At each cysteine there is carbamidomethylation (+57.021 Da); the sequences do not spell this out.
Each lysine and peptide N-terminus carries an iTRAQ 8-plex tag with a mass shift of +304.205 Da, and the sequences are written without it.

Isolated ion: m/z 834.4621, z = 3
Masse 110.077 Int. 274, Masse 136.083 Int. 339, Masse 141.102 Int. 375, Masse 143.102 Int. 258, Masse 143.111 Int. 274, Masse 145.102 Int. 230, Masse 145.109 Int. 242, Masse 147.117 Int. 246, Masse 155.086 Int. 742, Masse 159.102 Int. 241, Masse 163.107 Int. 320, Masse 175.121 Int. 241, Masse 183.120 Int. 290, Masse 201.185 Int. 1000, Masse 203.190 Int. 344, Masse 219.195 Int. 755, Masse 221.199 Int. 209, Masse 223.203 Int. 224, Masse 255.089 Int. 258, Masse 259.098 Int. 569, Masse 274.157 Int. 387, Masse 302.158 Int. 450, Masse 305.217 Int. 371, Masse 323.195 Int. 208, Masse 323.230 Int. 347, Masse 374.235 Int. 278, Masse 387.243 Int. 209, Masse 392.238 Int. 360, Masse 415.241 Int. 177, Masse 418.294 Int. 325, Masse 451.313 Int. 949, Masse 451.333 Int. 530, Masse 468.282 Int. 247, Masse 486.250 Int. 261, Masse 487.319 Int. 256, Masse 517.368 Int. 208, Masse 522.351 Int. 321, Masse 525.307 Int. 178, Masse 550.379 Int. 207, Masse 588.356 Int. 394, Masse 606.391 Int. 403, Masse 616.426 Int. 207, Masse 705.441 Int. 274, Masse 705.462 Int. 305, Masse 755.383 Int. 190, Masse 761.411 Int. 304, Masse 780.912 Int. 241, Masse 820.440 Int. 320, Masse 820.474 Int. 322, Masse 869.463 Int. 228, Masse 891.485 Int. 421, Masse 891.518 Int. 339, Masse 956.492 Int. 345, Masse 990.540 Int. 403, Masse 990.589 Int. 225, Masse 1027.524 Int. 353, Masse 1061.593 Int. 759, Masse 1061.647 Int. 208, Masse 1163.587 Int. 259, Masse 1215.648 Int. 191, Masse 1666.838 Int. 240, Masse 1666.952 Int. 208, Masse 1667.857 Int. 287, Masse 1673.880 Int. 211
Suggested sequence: SITVNAVAPGFIASDMTAK - 80%; else SLTVNAVAPGFIASDMTAK - 5%
Leucine and isoleucine cannot be told apart here.
Fragment annotation (top candidate): 451.313 -> y1, 588.356 -> b3-H2O, 392.238 -> b1, 1027.524 -> y7, 956.492 -> y6, 522.351 -> y2, 705.441 -> b4, 487.319 -> b2-H2O, 869.463 -> y5

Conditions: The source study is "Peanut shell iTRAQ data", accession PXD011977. The origin of the sample is Arachis hypogaea. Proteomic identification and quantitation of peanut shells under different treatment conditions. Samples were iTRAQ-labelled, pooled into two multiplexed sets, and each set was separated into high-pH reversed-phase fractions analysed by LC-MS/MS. Experimental condition: run type: fraction series; material: shell; extract: high-pH reversed-phase peptide fraction; itraq channels: mixed treatment conditions. Digestion enzyme: trypsin. Spectra were acquired on TripleTOF 5600.